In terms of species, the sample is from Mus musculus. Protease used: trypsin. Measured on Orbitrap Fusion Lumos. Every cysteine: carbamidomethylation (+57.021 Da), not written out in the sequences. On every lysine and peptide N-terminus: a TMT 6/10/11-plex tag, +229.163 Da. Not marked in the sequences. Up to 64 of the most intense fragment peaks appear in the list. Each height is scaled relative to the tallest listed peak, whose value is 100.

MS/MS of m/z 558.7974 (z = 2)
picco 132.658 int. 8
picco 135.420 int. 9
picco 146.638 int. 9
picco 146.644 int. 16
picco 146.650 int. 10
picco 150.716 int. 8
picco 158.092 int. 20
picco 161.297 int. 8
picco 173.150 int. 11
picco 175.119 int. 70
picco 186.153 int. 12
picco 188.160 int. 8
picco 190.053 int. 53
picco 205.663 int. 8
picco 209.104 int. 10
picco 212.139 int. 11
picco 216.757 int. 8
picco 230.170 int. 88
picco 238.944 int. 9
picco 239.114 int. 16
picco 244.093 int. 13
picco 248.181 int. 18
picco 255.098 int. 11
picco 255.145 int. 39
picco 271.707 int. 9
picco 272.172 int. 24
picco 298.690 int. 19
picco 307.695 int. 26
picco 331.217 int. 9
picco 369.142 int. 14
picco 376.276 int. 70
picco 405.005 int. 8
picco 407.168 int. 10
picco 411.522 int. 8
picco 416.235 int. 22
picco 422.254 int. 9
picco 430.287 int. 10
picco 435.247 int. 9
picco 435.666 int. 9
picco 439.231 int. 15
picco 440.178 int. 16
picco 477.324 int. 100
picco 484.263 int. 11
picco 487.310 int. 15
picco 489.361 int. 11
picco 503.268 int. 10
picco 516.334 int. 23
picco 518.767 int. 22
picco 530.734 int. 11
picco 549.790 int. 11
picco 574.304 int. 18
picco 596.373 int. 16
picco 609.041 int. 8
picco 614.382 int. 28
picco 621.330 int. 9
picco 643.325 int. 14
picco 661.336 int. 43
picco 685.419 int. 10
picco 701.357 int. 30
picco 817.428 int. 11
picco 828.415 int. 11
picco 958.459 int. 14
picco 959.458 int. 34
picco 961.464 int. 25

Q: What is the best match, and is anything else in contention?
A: ADSASPSPR
Chance of being right: 0.99

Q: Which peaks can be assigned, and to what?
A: 158.092: y1-17 | 175.119: y1 | 230.170: cleaved tag | 255.145: y2-17 | 272.172: y2 | 416.235: b2 | 439.231: y4-17 | 503.268: b3 | 549.790: precursor-18(2+) | 574.304: b4 | 643.325: b5-18 | 661.336: b5 | 701.357: y7